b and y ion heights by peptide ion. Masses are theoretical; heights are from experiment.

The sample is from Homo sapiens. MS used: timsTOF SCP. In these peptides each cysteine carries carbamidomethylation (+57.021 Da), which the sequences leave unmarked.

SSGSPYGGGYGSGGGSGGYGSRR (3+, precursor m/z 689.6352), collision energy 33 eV
232.093  63.8 (b3)
319.125  43.3 (b4)
416.178  22.0 (b5)
475.274  24.4 (y4)
505.742  56.7 (y11²⁺)
549.258  58.3 (y12²⁺)
577.768  77.9 (y13²⁺)
579.241  33.9 (b6)
636.262  33.1 (b7)
638.337  23.6 (y5)
659.300  57.5 (y14²⁺)
687.811  36.2 (y15²⁺)
716.322  44.1 (y16²⁺)
744.832  74.8 (y17²⁺)
826.364  100.0 (y18²⁺)
874.890  53.6 (y19²⁺)
1097.508  18.1 (y12)

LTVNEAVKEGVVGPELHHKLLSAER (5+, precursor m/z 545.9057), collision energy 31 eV
215.139  55.9 (b2)
314.207  28.0 (b3)
375.199  57.6 (y3)
428.250  91.5 (b4)
462.231  64.4 (y4)
477.280  53.4 (y8²⁺)
545.809  70.4 (y9²⁺)
557.293  50.8 (b5)
570.817  44.1 (b11²⁺)
575.315  25.4 (y5)
602.352  47.5 (y10²⁺)
628.330  19.5 (b6)
666.873  83.9 (y11²⁺)
688.399  31.3 (y6)
715.399  49.1 (y12²⁺)
743.910  54.2 (y13²⁺)
793.444  56.8 (y14²⁺)
816.494  100.0 (y7)
818.451  50.0 (b16²⁺)
871.489  40.7 (y16²⁺)
953.553  53.4 (y8)
955.510  43.2 (b18²⁺)
1090.612  51.7 (y9)
1486.812  20.3 (y13)

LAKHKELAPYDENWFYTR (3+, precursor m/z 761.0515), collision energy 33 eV
276.167  17.0 (y2)
293.653  44.5 (y4²⁺)
313.223  22.5 (b3)
386.692  41.0 (y5²⁺)
410.756  31.5 (b7²⁺)
439.230  66.0 (y3)
443.714  41.5 (y6²⁺)
446.274  71.0 (b8²⁺)
450.282  31.0 (b4)
494.801  31.0 (b9²⁺)
565.749  37.5 (y8²⁺)
576.332  23.5 (b10²⁺)
578.377  23.5 (b5)
586.298  47.0 (y4)
633.846  36.5 (b11²⁺)
647.280  17.5 (y9²⁺)
695.807  100.0 (y10²⁺)
698.367  37.5 (b12²⁺)
707.420  33.5 (b6)
731.325  24.5 (y11²⁺)
755.388  68.5 (b13²⁺)
772.378  51.0 (y5)
820.504  33.5 (b7)
848.428  36.5 (b14²⁺)
886.421  40.5 (y6)
891.541  68.0 (b8)
916.436  21.0 (y14²⁺)
921.962  5.0 (b15²⁺)
984.966  31.0 (y15²⁺)
1015.463  18.5 (y7)
1130.490  17.5 (y8)
1390.606  5.5 (y10)

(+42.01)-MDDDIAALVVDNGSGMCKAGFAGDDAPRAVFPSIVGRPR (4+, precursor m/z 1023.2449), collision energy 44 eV
485.294  100.0 (y4)
519.139  92.7 (b4)
632.223  61.8 (b5)
703.260  85.4 (b6)
774.297  92.7 (b7)
887.382  50.9 (b8)

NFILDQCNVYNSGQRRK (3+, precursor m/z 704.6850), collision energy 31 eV
262.119  26.1 (b2)
375.203  81.2 (b3)
504.770  84.1 (y8²⁺)
603.314  82.6 (b5)
691.341  50.7 (y11²⁺)
812.884  73.9 (y13²⁺)
869.426  47.8 (y14²⁺)
925.968  58.0 (y15²⁺)
999.502  100.0 (y16²⁺)

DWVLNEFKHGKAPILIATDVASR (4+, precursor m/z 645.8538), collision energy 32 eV
302.114  42.5 (b2)
324.669  78.3 (y6²⁺)
401.182  17.0 (b3)
432.257  43.4 (y4)
547.283  100.0 (y5)
648.331  49.0 (y6)
677.906  67.9 (y13²⁺)
719.368  72.7 (y7)
761.894  65.1 (b13²⁺)
832.452  26.4 (y8)
912.528  41.5 (y17²⁺)

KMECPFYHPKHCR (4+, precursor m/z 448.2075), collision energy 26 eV
260.143  30.0 (b2)
335.150  24.4 (y2)
349.182  38.1 (y5²⁺)
389.185  27.9 (b3)
417.711  45.7 (y6²⁺)
472.209  100.0 (y3)
499.243  40.1 (y7²⁺)
549.216  29.4 (b4)
572.777  24.9 (y8²⁺)
600.303  21.3 (y4)
621.303  31.0 (y9²⁺)
697.356  31.5 (y5)
834.415  14.2 (y6)

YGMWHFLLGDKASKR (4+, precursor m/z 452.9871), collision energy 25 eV
295.193  58.8 (y5²⁺)
381.217  88.2 (y7²⁺)
390.246  28.2 (y3)
437.759  100.0 (y8²⁺)
461.283  88.2 (y4)
567.835  92.9 (y10²⁺)
636.365  58.8 (y11²⁺)
675.271  50.6 (b5)
704.405  32.9 (y6)
761.426  10.6 (y7)
874.510  28.2 (y8)

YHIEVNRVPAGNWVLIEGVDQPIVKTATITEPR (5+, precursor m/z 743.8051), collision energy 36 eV
272.132  60.6 (b4²⁺)
272.172  45.5 (y2)
301.130  22.2 (b2)
401.214  60.6 (y3)
414.214  65.7 (b3)
502.262  61.6 (y4)
508.790  88.9 (y9²⁺)
543.256  58.6 (b4)
590.317  25.2 (b10²⁺)
615.346  36.4 (y5)
618.828  73.7 (b11²⁺)
642.325  54.5 (b5)
663.393  98.0 (y12²⁺)
675.849  73.7 (b12²⁺)
716.394  55.6 (y6)
727.422  45.5 (y13²⁺)
768.889  87.9 (b13²⁺)
784.936  97.0 (y14²⁺)
787.431  36.4 (y7)
818.423  52.5 (b14²⁺)
834.470  100.0 (y15²⁺)
862.981  24.2 (y16²⁺)
874.965  44.4 (b15²⁺)
888.479  65.7 (y8)
927.502  67.7 (y17²⁺)
984.044  47.5 (y18²⁺)
1011.537  73.7 (b8)
1016.573  37.4 (y9)
1024.539  47.5 (b18²⁺)
1040.586  27.3 (y19²⁺)
1115.642  68.7 (y10)
1300.685  44.4 (b23²⁺)

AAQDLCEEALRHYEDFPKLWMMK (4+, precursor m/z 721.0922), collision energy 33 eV
271.140  81.2 (b3)
278.153  57.7 (y2)
386.167  88.2 (b4)
409.194  88.2 (y3)
467.256  45.9 (y7²⁺)
540.790  65.9 (y8²⁺)
595.273  12.9 (y4)
598.304  45.9 (y9²⁺)
697.828  78.8 (b12²⁺)
708.357  25.9 (y5)
744.357  100.0 (y11²⁺)
788.324  51.8 (b7)
812.886  24.7 (y12²⁺)
933.505  10.6 (y7)
1080.573  60.0 (y8)
1087.502  67.0 (b18²⁺)
1112.040  89.4 (y17²⁺)

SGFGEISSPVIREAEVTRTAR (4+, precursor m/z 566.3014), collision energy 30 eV
292.129  90.3 (b3)
349.151  97.2 (b4)
352.214  63.9 (y6²⁺)
452.254  95.8 (y8²⁺)
478.193  31.9 (b5)
749.428  100.0 (y13²⁺)
836.460  44.4 (y15²⁺)
957.524  27.8 (y17²⁺)

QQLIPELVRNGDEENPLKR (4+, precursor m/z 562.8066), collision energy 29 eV
257.179  18.2 (y4²⁺)
303.214  47.1 (y2)
314.200  47.9 (y5²⁺)
370.208  81.0 (b3)
416.298  25.6 (y3)
443.243  34.7 (y7²⁺)
483.293  29.8 (b4)
513.351  98.3 (y4)
529.267  83.4 (y9²⁺)
539.324  45.5 (b9²⁺)
580.345  40.5 (b5)
627.394  62.0 (y5)
664.339  20.7 (y11²⁺)
682.370  58.7 (b12²⁺)
709.388  7.4 (b6)
713.873  60.4 (y12²⁺)
756.436  36.4 (y6)
770.416  43.0 (y13²⁺)
834.937  100.0 (y14²⁺)
868.434  19.8 (b15²⁺)
883.463  43.0 (y15²⁺)
885.479  19.8 (y7)
940.005  55.4 (y16²⁺)
1057.527  43.0 (y9)

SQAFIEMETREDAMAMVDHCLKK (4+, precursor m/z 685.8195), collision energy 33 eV
216.098  75.2 (b2)
287.135  58.1 (b3)
343.194  65.7 (y5²⁺)
388.292  46.7 (y3)
400.708  61.9 (y6²⁺)
434.203  54.3 (b4)
450.242  86.7 (y7²⁺)
515.762  74.3 (y8²⁺)
548.323  69.5 (y4)
551.281  69.5 (y9²⁺)
616.801  53.3 (y10²⁺)
676.330  82.9 (b6)
685.381  73.3 (y5)
800.408  38.1 (y6)
820.358  29.5 (b14²⁺)
899.477  100.0 (y7)
1030.517  54.3 (y8)
1097.492  58.1 (y18²⁺)
1101.554  17.1 (y9)
1154.034  46.7 (y19²⁺)

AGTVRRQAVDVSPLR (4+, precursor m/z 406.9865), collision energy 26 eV
288.203  26.4 (y2)
385.225  28.7 (b7²⁺)
385.256  56.5 (y3)
420.744  57.9 (b8²⁺)
470.278  22.7 (b9²⁺)
472.288  31.0 (y4)
492.777  41.7 (y9²⁺)
527.791  100.0 (b10²⁺)
686.383  14.8 (y6)